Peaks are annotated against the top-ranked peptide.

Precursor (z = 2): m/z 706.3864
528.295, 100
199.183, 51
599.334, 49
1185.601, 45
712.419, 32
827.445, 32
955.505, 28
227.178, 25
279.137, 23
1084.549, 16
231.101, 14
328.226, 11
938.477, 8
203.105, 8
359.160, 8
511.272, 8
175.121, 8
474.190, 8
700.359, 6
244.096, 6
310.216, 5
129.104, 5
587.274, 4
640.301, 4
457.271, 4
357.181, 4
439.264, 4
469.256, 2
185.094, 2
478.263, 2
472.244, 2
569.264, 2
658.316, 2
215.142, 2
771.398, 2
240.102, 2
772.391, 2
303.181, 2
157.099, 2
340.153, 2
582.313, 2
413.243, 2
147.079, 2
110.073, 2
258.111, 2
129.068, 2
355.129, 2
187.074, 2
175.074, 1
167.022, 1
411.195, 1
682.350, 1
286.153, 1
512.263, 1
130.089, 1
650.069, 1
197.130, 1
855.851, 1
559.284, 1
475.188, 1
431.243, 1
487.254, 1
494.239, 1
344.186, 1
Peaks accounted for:
y1: 175.121
y2: 303.181
y3: 431.243
y4: 528.295
y5: 599.334
y6: 712.419
y7: 827.445
y8: 955.505
y9: 1084.549
y10: 1185.601
b2: 227.178
b3: 328.226
b4: 457.271
b6: 700.359
y2-NH3: 286.153
y4-NH3: 511.272
y8-NH3: 938.477
y8-H2O²⁺: 469.256
b3-H2O: 310.216
b4-H2O: 439.264
b6-H2O: 682.350
a2: 199.183
internal-IT-H2O: 197.130
internal-TQ[Deamidated]-CO: 203.105
internal-IT: 215.142
internal-TQ[Deamidated]: 231.101
internal-QD: 244.096
internal-Q[Deamidated]Q: 258.111
internal-ITQ[Deamidated]: 344.186
internal-QDL: 357.181
internal-TQ[Deamidated]Q: 359.160
internal-ITQ[Deamidated]Q: 472.244
internal-TQ[Deamidated]QD: 474.190
Likeliest peptide: LITQ[Deamidated]QDLAPQQR
Confidence in the match: confident
Share of listed intensity explained: 86%; Cleavages seen: 10 of 11; Organism: Homo sapiens

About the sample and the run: The specimen is from Homo sapiens. Fragmentation = HCD.